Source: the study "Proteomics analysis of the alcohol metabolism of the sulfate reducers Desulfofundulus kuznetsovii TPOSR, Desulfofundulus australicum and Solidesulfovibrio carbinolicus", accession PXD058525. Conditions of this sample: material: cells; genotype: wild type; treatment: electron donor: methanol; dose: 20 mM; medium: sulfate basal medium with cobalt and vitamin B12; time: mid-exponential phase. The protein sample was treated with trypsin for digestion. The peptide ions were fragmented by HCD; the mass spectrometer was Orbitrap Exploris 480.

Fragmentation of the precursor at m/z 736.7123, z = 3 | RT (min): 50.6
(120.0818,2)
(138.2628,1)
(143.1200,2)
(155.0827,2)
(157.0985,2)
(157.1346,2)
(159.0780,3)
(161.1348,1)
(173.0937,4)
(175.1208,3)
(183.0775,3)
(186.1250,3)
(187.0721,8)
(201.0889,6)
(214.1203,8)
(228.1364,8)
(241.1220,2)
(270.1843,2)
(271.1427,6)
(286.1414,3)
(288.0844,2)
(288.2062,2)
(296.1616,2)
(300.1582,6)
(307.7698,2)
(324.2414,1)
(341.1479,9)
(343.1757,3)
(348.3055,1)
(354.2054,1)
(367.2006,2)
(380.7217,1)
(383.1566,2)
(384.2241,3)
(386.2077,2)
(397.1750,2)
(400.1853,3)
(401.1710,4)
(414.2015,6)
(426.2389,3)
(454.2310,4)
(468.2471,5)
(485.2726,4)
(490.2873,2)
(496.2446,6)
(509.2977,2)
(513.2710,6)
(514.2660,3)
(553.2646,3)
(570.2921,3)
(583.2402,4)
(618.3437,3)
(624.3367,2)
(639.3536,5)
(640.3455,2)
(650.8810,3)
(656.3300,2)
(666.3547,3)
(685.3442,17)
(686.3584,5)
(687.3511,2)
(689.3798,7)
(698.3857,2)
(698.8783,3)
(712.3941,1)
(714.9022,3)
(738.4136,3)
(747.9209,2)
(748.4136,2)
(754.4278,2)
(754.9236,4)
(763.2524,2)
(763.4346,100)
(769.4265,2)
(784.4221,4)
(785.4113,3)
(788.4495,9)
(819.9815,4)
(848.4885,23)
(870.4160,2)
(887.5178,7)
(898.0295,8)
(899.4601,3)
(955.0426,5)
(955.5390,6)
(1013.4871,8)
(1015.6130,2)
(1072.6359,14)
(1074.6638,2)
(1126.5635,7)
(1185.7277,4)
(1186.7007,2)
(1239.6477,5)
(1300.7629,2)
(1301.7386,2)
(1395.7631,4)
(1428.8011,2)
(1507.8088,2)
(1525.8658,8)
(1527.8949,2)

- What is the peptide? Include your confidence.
  EALGDDLVGVILNDVPEHFR - 0.90

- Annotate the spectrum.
  175.1208 -> y1, 685.3442 -> y5, 343.1757 -> y5++, 784.4221 -> y6, 899.4601 -> y7, 1013.4871 -> y8, 1126.5635 -> y9, 1239.6477 -> y10, 1395.7631 -> y12, 698.3857 -> y12++, 747.9209 -> y13++, 201.0889 -> b2, 870.4160 -> b9, 570.2921 -> y4-H2O, 286.1414 -> y4-NH3++, 689.3798 -> y12-H2O++, 183.0775 -> b2-H2O, 296.1616 -> b3-H2O, 583.2402 -> b6-H2O, 173.0937 -> a2, 120.0818 -> imm. F
Probably co-isolated: GEINVGIPGADIGKVVAQLMAR (3+), giving 187.0721 -> b2, 300.1582 -> b3, 414.2015 -> b4, 490.2873 -> y4, 513.2710 -> b5, 618.3437 -> y5, 788.4495 -> y7, 887.5178 -> y8, 1015.6130 -> y9, 1072.6359 -> y10, 1185.7277 -> y11, 1525.8658 -> y15